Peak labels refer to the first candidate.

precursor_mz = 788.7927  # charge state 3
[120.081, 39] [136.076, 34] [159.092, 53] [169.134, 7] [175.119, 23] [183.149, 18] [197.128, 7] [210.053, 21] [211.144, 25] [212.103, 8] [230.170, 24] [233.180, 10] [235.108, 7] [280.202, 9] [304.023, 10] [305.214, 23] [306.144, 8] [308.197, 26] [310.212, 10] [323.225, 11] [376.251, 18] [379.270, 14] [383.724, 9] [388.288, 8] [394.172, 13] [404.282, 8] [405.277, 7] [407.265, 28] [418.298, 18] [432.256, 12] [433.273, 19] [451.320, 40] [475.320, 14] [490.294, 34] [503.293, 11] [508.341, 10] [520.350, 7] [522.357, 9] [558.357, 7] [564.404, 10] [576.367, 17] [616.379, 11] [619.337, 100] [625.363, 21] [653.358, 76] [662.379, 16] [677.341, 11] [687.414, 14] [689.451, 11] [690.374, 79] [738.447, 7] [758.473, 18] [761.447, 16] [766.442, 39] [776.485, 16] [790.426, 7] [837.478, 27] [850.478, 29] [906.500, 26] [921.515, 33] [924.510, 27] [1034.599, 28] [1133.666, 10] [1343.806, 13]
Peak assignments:
m/z 175.119: y1
m/z 432.256: y4
m/z 503.293: y5
m/z 616.379: y6
m/z 687.414: y7
m/z 850.478: y8
m/z 921.515: y9
m/z 1034.599: y10
m/z 1133.666: y11
m/z 1343.806: y13
m/z 376.251: b1
m/z 490.294: b2
m/z 653.358: b3
m/z 766.442: b4
m/z 837.478: b5
m/z 924.510: b6
m/z 906.500: b6-H2O
m/z 625.363: a3
m/z 738.447: a4
m/z 306.144: AYA internal
m/z 308.197: PPL internal
m/z 310.212: PLV internal
m/z 407.265: PPLV internal
m/z 520.350: PPLVI internal
m/z 136.076: Y immonium
m/z 305.214: intact tag
Ranking:
1. (tmtpro)-ANYLASPPLVIAYAIAGTVR	almost certain, 99%
Modified residues: a TMTpro tag on the N-terminus; Formula: C104[13C]7H179N25[15N]2O29; Intensity explained: 45%; Cleavages seen: 16 of 19; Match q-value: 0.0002; Species: Rattus norvegicus; Measured neutral mass: 2363.356 Da; Order not shown by the fragments: P8-L9, G17-V19

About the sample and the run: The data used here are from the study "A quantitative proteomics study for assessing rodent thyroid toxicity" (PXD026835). Sample organism: Rattus norvegicus. Sample conditions: strain: Wistar (RjHan:WI), male; material: liver; fraction: 1. Digestion was done with trypsin. Note that the data were acquired on Q Exactive HF with HCD fragmentation.